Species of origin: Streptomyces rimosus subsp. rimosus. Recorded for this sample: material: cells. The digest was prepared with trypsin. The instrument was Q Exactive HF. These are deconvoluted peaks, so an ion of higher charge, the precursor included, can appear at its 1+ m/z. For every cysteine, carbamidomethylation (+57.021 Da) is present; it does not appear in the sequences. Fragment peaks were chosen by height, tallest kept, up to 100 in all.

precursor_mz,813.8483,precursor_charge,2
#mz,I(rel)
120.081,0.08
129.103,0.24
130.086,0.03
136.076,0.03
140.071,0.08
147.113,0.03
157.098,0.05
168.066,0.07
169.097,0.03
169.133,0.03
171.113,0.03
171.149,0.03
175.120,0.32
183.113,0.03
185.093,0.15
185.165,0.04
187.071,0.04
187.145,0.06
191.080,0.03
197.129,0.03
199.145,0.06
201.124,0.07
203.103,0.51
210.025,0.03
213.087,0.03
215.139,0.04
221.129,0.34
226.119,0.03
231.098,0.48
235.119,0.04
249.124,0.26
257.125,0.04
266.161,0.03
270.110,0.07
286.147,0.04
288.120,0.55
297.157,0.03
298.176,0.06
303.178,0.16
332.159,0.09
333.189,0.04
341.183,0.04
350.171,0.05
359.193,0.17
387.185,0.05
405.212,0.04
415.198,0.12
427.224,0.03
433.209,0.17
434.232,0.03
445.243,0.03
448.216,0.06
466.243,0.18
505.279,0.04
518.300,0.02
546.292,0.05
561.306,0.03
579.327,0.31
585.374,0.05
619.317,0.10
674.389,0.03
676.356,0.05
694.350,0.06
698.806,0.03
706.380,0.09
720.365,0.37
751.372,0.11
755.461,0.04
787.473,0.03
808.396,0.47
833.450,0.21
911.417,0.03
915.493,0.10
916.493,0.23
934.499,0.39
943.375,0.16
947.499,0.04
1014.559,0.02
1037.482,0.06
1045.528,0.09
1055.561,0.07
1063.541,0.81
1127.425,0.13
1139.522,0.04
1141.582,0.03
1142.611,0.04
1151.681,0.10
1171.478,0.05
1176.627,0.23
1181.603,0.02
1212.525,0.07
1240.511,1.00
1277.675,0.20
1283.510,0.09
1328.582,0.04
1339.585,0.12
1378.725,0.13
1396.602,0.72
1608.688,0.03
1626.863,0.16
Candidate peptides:
1. ETEEDGAQVSTGTM(ox)R (55%)
Measured neutral mass: 1625.682 Da
Assigned peaks: y1 = 175.120, a2 = 203.103, b2-H2O = 213.087, b2 = 231.098, y8++ = 448.216, y13++ = 698.806, y13 = 1396.602